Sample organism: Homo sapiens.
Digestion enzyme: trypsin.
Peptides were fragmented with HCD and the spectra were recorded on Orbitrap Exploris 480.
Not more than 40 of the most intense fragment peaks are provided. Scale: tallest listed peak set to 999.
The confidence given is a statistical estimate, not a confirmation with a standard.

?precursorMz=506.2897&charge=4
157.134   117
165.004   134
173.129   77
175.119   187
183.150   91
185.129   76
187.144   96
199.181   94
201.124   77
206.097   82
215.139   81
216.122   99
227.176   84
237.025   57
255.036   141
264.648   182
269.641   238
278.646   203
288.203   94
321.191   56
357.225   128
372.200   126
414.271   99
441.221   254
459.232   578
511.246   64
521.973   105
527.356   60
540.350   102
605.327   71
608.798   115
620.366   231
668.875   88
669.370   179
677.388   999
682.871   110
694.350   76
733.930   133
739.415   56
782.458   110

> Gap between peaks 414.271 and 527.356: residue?
The spacing of 113.085 matches leucine or isoleucine (L/I), whose residue mass is 113.084.

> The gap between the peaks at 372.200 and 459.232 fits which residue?
Peak-to-peak difference 87.032; matches serine (S), residue mass 87.032.

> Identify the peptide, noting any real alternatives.
RSQSPINC(cam)IRPSVLGPLK
ID confidence: 99%
Other possibilities: -

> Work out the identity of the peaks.
b5-18^2+ at 269.641, b5^2+ at 278.646, b3 at 372.200, y4 at 414.271, b4-18 at 441.221, b4 at 459.232, y14^3+ at 521.973, y5 at 527.356, y10^2+ at 540.350, y11^2+ at 620.366, y12-17^2+ at 668.875, b6 at 669.370, y12^2+ at 677.388, y13^2+ at 733.930, y14^2+ at 782.458

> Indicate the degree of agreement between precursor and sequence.
Computed m/z 506.2874, giving +4.6 ppm error.

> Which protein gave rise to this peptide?
PPP2R1A-PPP2R2A-interacting phosphatase regulator 1 (PABIR1, Q96E09), residues 186 to 203.

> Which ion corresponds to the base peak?
Ion y12^2+ is the peak at m/z 677.388: the last 12 residues (NCIRPSVLGPLK), charge 2+.